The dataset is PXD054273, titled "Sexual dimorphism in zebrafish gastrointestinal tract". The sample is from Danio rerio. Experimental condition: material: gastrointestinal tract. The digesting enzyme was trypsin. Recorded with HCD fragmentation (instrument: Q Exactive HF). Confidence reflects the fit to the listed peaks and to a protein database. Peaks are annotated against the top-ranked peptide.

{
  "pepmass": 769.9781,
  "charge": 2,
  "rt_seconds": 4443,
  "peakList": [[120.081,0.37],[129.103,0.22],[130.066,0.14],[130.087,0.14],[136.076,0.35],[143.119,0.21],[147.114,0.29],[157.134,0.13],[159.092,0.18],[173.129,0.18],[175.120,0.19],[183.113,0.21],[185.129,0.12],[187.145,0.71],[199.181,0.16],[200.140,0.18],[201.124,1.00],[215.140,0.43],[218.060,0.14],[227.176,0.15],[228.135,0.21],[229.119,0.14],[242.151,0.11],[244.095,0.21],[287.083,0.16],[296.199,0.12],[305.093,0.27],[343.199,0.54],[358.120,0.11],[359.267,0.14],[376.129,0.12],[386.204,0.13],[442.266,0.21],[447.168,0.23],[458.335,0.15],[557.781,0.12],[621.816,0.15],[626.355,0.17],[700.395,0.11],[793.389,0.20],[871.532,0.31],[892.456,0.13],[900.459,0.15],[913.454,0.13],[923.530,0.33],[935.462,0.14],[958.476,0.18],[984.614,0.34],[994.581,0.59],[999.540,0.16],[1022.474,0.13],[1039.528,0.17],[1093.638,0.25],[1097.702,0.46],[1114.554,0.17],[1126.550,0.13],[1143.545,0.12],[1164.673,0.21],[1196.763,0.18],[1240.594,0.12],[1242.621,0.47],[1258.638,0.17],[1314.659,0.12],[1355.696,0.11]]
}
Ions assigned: 147.114 y1 +K; 359.267 y3 +LV; 458.335 y4 +V; 871.532 y8; 984.614 y9 +I; 1097.702 y10 +L; 1196.763 y11 +V; 215.140 b2 +TI; 343.199 b3 +Q; 442.266 b4 +V; 129.103 y1-H2O; 130.087 y1-NH3; 187.145 a2
Rank 1: TIQVLIDNAIVLVK (near certain, 99%)
Formula: C71H127N17O20
Theoretical neutral mass: 1537.9443 Da
Mass error: -1.7 ppm
Matched intensity: 29%
Bonds covered: 8 of 13
Organism: Danio rerio
Order taken from the database: T1-I2, D7-I10, L12-V13